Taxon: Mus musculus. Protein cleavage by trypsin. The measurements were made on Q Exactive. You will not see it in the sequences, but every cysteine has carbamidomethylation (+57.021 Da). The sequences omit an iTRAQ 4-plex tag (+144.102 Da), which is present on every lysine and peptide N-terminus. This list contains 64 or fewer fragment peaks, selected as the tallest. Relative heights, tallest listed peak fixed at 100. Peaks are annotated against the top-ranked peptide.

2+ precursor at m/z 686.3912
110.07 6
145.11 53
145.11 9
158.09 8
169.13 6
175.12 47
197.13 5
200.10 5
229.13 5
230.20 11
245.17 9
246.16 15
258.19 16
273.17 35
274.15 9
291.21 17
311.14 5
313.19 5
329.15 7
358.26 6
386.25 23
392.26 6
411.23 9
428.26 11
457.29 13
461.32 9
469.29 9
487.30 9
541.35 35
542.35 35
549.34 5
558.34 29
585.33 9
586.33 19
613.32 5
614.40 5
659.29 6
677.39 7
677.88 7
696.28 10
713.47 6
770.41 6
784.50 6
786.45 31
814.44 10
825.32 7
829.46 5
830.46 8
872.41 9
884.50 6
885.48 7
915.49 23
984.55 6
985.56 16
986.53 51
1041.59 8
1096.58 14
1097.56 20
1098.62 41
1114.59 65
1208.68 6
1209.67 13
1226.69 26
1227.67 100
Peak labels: y(1) at 175.12; y(2) at 246.16; y(4) at 487.30; y(5) at 558.34; y(7) at 786.45; y(8) at 915.49; y(9) at 986.53; y(10) at 1114.59; b(1) at 258.19; b(2) at 386.25; b(3) at 457.29; b(4) at 586.33; b(6) at 814.44; b(7) at 885.48; y(1)-NH3 at 158.09; y(2)-NH3 at 229.13; y(4)-H2O at 469.29; y(10)-H2O at 1096.58; y(10)-NH3 at 1097.56; a(1) at 230.20; a(2) at 358.26; precursor-H2O^2+ at 677.39; precursor-NH3^2+ at 677.88; int QA at 200.10; int QAE-H2O at 311.14; int AQL at 313.19; int QAE at 329.15; intact tag at 145.11
Leading candidate: IQAEVEAQLAR (prob. 99%)
Modifications: only the fixed ones
Formula: C56[13C]3H102N17[15N]O19
Monoisotopic mass: 1370.7640 Da
Precursor error: +2.8 ppm
Intensity explained: 51%
Bond coverage: 8 of 10
From protein: Unconventional myosin-VI (Myo6, Q64331)
Residues: 981-991
Precursor neutral mass: 1370.768 Da